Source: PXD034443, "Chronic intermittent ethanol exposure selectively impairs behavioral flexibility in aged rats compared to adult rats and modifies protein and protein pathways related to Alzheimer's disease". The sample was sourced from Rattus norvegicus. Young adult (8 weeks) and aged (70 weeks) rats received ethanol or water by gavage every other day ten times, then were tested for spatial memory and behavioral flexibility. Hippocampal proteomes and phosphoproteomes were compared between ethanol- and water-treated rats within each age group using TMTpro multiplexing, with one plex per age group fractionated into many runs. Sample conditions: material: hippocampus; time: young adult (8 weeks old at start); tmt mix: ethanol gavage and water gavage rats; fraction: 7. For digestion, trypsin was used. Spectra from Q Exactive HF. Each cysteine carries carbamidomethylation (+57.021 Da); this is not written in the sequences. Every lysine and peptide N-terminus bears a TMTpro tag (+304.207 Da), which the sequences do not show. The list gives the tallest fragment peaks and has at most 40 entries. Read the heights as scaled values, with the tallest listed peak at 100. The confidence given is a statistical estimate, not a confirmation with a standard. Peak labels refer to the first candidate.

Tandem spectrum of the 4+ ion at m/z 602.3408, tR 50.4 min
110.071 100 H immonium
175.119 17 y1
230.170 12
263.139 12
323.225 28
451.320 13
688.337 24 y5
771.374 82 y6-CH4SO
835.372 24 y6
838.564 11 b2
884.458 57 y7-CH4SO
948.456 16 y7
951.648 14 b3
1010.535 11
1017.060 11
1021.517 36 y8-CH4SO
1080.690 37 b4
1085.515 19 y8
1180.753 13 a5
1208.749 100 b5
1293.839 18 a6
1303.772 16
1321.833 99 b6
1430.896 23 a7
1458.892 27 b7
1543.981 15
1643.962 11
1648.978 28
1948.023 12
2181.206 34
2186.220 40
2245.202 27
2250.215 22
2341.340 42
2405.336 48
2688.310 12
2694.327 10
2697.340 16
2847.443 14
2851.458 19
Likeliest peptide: TKLEQLHIM[+15.9949]QEQQR
Certainty: near certain
Next best: none in contention
Formula: C91[13C]14H178N26[15N]4O31S
Theoretical neutral mass: 2405.3346 Da
Precursor error: -0.2 ppm
Explained intensity: 61%
Protein: SCY1-like protein 2 (Scyl2, A0A0G2JVC2)
Position in protein: 612-625